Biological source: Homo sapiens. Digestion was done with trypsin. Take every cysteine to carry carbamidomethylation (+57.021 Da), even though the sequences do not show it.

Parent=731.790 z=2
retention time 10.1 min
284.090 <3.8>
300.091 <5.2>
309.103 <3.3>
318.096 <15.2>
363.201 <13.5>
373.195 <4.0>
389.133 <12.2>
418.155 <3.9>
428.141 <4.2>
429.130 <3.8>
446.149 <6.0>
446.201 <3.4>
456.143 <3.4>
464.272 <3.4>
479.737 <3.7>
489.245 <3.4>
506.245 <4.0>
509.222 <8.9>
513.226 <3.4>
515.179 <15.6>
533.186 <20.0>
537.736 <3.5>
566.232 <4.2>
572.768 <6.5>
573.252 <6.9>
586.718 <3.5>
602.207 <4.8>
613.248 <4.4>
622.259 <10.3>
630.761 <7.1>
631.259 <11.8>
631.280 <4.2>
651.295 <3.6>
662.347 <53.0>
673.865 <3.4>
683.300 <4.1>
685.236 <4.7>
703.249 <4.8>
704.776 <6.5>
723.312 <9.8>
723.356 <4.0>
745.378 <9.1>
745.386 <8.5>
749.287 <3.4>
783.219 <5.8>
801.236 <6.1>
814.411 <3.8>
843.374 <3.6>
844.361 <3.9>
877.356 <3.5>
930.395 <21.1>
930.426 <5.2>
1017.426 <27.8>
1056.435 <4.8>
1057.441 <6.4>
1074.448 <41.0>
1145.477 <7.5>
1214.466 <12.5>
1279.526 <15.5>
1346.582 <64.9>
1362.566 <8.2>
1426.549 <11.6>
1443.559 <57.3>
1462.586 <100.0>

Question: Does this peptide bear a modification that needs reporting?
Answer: Yes. Modification entry: phosphorylation on T8.

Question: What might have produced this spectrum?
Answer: DSDAGSST[Phospho]PTTSTR
Estimated probability: 98%

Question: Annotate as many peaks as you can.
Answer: 318.096 -> b3 | 363.201 -> y3 | 373.195 -> y7-H3PO4++ | 389.133 -> b4 | 428.141 -> b5-H2O | 446.149 -> b5 | 509.222 -> y9++ | 515.179 -> b6-H2O | 533.186 -> b6 | 537.736 -> y10++ | 573.252 -> y11++ | 602.207 -> b7-H2O | 622.259 -> y12-NH3++ | 630.761 -> y12++ | 662.347 -> y6 | 703.249 -> b8-H3PO4 | 745.386 -> y7-H3PO4 | 783.219 -> b8-H2O | 801.236 -> b8 | 843.374 -> y7 | 930.395 -> y8 | 1017.426 -> y9 | 1056.435 -> y10-H2O | 1057.441 -> y10-NH3 | 1074.448 -> y10 | 1145.477 -> y11 | 1462.586 -> precursor

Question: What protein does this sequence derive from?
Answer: SWI/SNF-related matrix-associated actin-dependent regulator of chromatin subfamily A member 4 (SMARCA4, P51532), residues 1416 to 1429.